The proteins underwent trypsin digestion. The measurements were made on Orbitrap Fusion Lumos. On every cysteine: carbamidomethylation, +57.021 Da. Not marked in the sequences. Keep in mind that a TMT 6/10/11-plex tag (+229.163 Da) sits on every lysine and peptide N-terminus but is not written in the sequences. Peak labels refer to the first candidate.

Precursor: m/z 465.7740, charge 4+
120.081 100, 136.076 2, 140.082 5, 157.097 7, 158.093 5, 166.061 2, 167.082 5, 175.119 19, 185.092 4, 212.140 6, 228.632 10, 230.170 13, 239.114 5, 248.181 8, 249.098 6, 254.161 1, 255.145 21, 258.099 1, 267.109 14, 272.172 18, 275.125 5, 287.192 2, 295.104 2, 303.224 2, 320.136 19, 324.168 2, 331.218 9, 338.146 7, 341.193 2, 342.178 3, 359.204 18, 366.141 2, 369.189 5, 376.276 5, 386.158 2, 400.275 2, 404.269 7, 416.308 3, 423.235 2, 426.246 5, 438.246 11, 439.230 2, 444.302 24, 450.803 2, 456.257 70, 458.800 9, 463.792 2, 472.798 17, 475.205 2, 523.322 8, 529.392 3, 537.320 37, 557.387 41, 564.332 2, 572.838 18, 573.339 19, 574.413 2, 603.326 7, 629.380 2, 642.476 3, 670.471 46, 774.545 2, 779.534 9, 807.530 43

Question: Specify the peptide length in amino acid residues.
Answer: Length: 14 residues.

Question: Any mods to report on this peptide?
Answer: No modification to report.

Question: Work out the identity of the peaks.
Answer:
| m/z | ion |
|---|---|
| 175.119 | y1 |
| 272.172 | y2 |
| 359.204 | y3 |
| 456.257 | y4 |
| 228.632 | y4(2+) |
| 603.326 | y5 |
| 331.218 | b1 |
| 444.302 | b2 |
| 557.387 | b3 |
| 670.471 | b4 |
| 807.530 | b5 |
| 404.269 | b5(2+) |
| 472.798 | b6(2+) |
| 537.320 | b7(2+) |
| 572.838 | b8(2+) |
| 629.380 | b9(2+) |
| 158.093 | y1-NH3 |
| 254.161 | y2-H2O |
| 255.145 | y2-NH3 |
| 341.193 | y3-H2O |
| 342.178 | y3-NH3 |
| 438.246 | y4-H2O |
| 439.230 | y4-NH3 |
| 463.792 | b6-H2O(2+) |
| 303.224 | a1 |
| 416.308 | a2 |
| 529.392 | a3 |
| 642.476 | a4 |
| 779.534 | a5 |
| 157.097 | internal-PS-CO |
| 167.082 | internal-PS-H2O |
| 185.092 | internal-PS |
| 239.114 | internal-HE-CO |
| 249.098 | internal-HE-H2O |
| 267.109 | internal-HE |
| 275.125 | internal-HH |
| 320.136 | internal-HEA-H2O |
| 338.146 | internal-HEA |
| 475.205 | internal-HHEA |
| 120.081 | immonium F |
| 230.170 | intact tag |
| 573.339 | b8(2+) iso1 |

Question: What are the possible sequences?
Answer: TIIIHHEAIFPSPR, confident, 99%

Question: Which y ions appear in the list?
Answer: y1, y2, y3, y4 and y5.

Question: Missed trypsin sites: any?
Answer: Missed sites: 0.